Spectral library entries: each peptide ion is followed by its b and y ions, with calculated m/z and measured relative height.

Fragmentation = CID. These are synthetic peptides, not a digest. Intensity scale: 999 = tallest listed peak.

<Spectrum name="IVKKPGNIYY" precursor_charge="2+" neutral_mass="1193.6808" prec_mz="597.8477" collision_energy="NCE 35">
<peaks>
<p mz="182.081" intensity="30" annotation="y1"/>
<p mz="213.160" intensity="160" annotation="b2"/>
<p mz="341.255" intensity="40" annotation="b3"/>
<p mz="345.145" intensity="330" annotation="y2"/>
<p mz="425.779" intensity="40" annotation="b8(2+)"/>
<p mz="458.229" intensity="20" annotation="y3"/>
<p mz="469.350" intensity="110" annotation="b4"/>
<p mz="491.771" intensity="999" annotation="y8(2+)"/>
<p mz="507.311" intensity="210" annotation="b9(2+)"/>
<p mz="541.306" intensity="380" annotation="y9(2+)"/>
<p mz="566.402" intensity="20" annotation="b5"/>
<p mz="726.346" intensity="470" annotation="y6"/>
<p mz="737.467" intensity="100" annotation="b7"/>
<p mz="850.551" intensity="390" annotation="b8"/>
<p mz="854.441" intensity="420" annotation="y7"/>
<p mz="982.536" intensity="649" annotation="y8"/>
<p mz="1013.614" intensity="60" annotation="b9"/>
<p mz="1081.604" intensity="30" annotation="y9"/>
</peaks>
</Spectrum>

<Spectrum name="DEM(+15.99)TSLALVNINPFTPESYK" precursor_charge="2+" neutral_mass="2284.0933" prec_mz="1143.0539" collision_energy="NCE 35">
<peaks>
<p mz="397.208" intensity="40" annotation="y3"/>
<p mz="598.303" intensity="40" annotation="y10(2+)"/>
<p mz="623.304" intensity="579" annotation="y5"/>
<p mz="693.276" intensity="40" annotation="b6"/>
<p mz="724.351" intensity="200" annotation="y6"/>
<p mz="761.401" intensity="60" annotation="y13(2+)"/>
<p mz="764.313" intensity="80" annotation="b7"/>
<p mz="796.920" intensity="100" annotation="y14(2+)"/>
<p mz="853.462" intensity="20" annotation="y15(2+)"/>
<p mz="871.420" intensity="40" annotation="y7"/>
<p mz="877.397" intensity="220" annotation="b8"/>
<p mz="896.978" intensity="100" annotation="y16(2+)"/>
<p mz="947.501" intensity="80" annotation="y17(2+)"/>
<p mz="968.472" intensity="579" annotation="y8"/>
<p mz="976.466" intensity="599" annotation="b9"/>
<p mz="1021.019" intensity="220" annotation="y18(2+)"/>
<p mz="1082.515" intensity="999" annotation="y9"/>
<p mz="1085.540" intensity="579" annotation="y19(2+)"/>
<p mz="1090.509" intensity="200" annotation="b10"/>
<p mz="1195.599" intensity="200" annotation="y10"/>
<p mz="1203.593" intensity="500" annotation="b11"/>
<p mz="1309.642" intensity="959" annotation="y11"/>
<p mz="1317.635" intensity="200" annotation="b12"/>
<p mz="1408.711" intensity="360" annotation="y12"/>
<p mz="1414.688" intensity="40" annotation="b13"/>
<p mz="1521.795" intensity="200" annotation="y13"/>
<p mz="1561.757" intensity="160" annotation="b14"/>
<p mz="1592.832" intensity="260" annotation="y14"/>
<p mz="1662.804" intensity="420" annotation="b15"/>
<p mz="1705.916" intensity="40" annotation="y15"/>
<p mz="1792.948" intensity="80" annotation="y16"/>
<p mz="1888.900" intensity="40" annotation="b17"/>
</peaks>
</Spectrum>

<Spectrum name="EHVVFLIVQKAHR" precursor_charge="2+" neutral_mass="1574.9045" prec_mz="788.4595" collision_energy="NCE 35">
<peaks>
<p mz="267.109" intensity="183" annotation="b2"/>
<p mz="312.178" intensity="158" annotation="y2"/>
<p mz="366.177" intensity="512" annotation="b3"/>
<p mz="369.722" intensity="134" annotation="y6(2+)"/>
<p mz="383.215" intensity="292" annotation="y3"/>
<p mz="419.745" intensity="73" annotation="b7(2+)"/>
<p mz="465.246" intensity="158" annotation="b4"/>
<p mz="469.279" intensity="12" annotation="b8(2+)"/>
<p mz="482.806" intensity="61" annotation="y8(2+)"/>
<p mz="511.310" intensity="280" annotation="y4"/>
<p mz="533.308" intensity="24" annotation="b9(2+)"/>
<p mz="556.340" intensity="49" annotation="y9(2+)"/>
<p mz="597.356" intensity="37" annotation="b10(2+)"/>
<p mz="605.875" intensity="97" annotation="y10(2+)"/>
<p mz="612.314" intensity="244" annotation="b5"/>
<p mz="632.874" intensity="24" annotation="b11(2+)"/>
<p mz="639.369" intensity="390" annotation="y5"/>
<p mz="655.409" intensity="439" annotation="y11(2+)"/>
<p mz="701.404" intensity="37" annotation="b12(2+)"/>
<p mz="723.938" intensity="366" annotation="y12(2+)"/>
<p mz="725.398" intensity="560" annotation="b6"/>
<p mz="738.437" intensity="901" annotation="y6"/>
<p mz="838.482" intensity="414" annotation="b7"/>
<p mz="851.521" intensity="755" annotation="y7"/>
<p mz="937.551" intensity="329" annotation="b8"/>
<p mz="964.605" intensity="609" annotation="y8"/>
<p mz="1065.609" intensity="158" annotation="b9"/>
<p mz="1111.673" intensity="999" annotation="y9"/>
<p mz="1193.704" intensity="146" annotation="b10"/>
<p mz="1210.742" intensity="634" annotation="y10"/>
<p mz="1264.741" intensity="146" annotation="b11"/>
<p mz="1309.810" intensity="195" annotation="y11"/>
<p mz="1401.800" intensity="171" annotation="b12"/>
</peaks>
</Spectrum>

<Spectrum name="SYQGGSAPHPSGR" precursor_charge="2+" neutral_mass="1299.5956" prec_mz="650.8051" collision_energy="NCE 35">
<peaks>
<p mz="232.140" intensity="40" annotation="y2"/>
<p mz="251.103" intensity="40" annotation="b2"/>
<p mz="319.172" intensity="50" annotation="y3"/>
<p mz="361.191" intensity="30" annotation="y7(2+)"/>
<p mz="379.161" intensity="40" annotation="b3"/>
<p mz="404.707" intensity="40" annotation="y8(2+)"/>
<p mz="416.225" intensity="999" annotation="y4"/>
<p mz="433.217" intensity="30" annotation="y9(2+)"/>
<p mz="436.183" intensity="30" annotation="b4"/>
<p mz="443.196" intensity="10" annotation="b9(2+)"/>
<p mz="461.728" intensity="70" annotation="y10(2+)"/>
<p mz="491.723" intensity="10" annotation="b10(2+)"/>
<p mz="493.204" intensity="150" annotation="b5"/>
<p mz="525.757" intensity="320" annotation="y11(2+)"/>
<p mz="535.239" intensity="40" annotation="b11(2+)"/>
<p mz="553.284" intensity="140" annotation="y5"/>
<p mz="563.749" intensity="60" annotation="b12(2+)"/>
<p mz="580.236" intensity="160" annotation="b6"/>
<p mz="607.289" intensity="160" annotation="y12(2+)"/>
<p mz="721.374" intensity="220" annotation="y7"/>
<p mz="748.326" intensity="70" annotation="b8"/>
<p mz="808.406" intensity="110" annotation="y8"/>
<p mz="865.427" intensity="150" annotation="y9"/>
<p mz="885.385" intensity="659" annotation="b9"/>
<p mz="922.449" intensity="360" annotation="y10"/>
<p mz="982.438" intensity="20" annotation="b10"/>
<p mz="1050.508" intensity="50" annotation="y11"/>
<p mz="1069.470" intensity="50" annotation="b11"/>
<p mz="1126.491" intensity="40" annotation="b12"/>
</peaks>
</Spectrum>

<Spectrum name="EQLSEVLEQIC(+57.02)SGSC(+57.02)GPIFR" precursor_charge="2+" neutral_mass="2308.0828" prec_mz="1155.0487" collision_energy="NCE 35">
<peaks>
<p mz="322.187" intensity="20" annotation="y2"/>
<p mz="371.193" intensity="20" annotation="b3"/>
<p mz="532.324" intensity="110" annotation="y4"/>
<p mz="587.267" intensity="30" annotation="b5"/>
<p mz="589.346" intensity="270" annotation="y5"/>
<p mz="627.292" intensity="10" annotation="y11(2+)"/>
<p mz="686.336" intensity="100" annotation="b6"/>
<p mz="749.376" intensity="300" annotation="y6"/>
<p mz="755.842" intensity="20" annotation="y13(2+)"/>
<p mz="799.420" intensity="130" annotation="b7"/>
<p mz="812.385" intensity="30" annotation="y14(2+)"/>
<p mz="836.408" intensity="260" annotation="y7"/>
<p mz="861.919" intensity="20" annotation="y15(2+)"/>
<p mz="893.430" intensity="460" annotation="y8"/>
<p mz="926.440" intensity="30" annotation="y16(2+)"/>
<p mz="928.462" intensity="170" annotation="b8"/>
<p mz="969.956" intensity="50" annotation="y17(2+)"/>
<p mz="980.462" intensity="549" annotation="y9"/>
<p mz="1026.498" intensity="70" annotation="y18(2+)"/>
<p mz="1056.521" intensity="230" annotation="b9"/>
<p mz="1090.527" intensity="40" annotation="y19(2+)"/>
<p mz="1140.492" intensity="999" annotation="y10"/>
<p mz="1169.605" intensity="190" annotation="b10"/>
<p mz="1253.577" intensity="509" annotation="y11"/>
<p mz="1329.635" intensity="140" annotation="b11"/>
<p mz="1381.635" intensity="559" annotation="y12"/>
<p mz="1416.667" intensity="110" annotation="b12"/>
<p mz="1473.689" intensity="60" annotation="b13"/>
<p mz="1510.678" intensity="490" annotation="y13"/>
<p mz="1560.721" intensity="100" annotation="b14"/>
<p mz="1623.762" intensity="320" annotation="y14"/>
<p mz="1720.752" intensity="90" annotation="b15"/>
<p mz="1722.830" intensity="110" annotation="y15"/>
<p mz="1777.773" intensity="50" annotation="b16"/>
<p mz="1851.873" intensity="20" annotation="y16"/>
<p mz="1938.905" intensity="40" annotation="y17"/>
<p mz="1987.910" intensity="80" annotation="b18"/>
</peaks>
</Spectrum>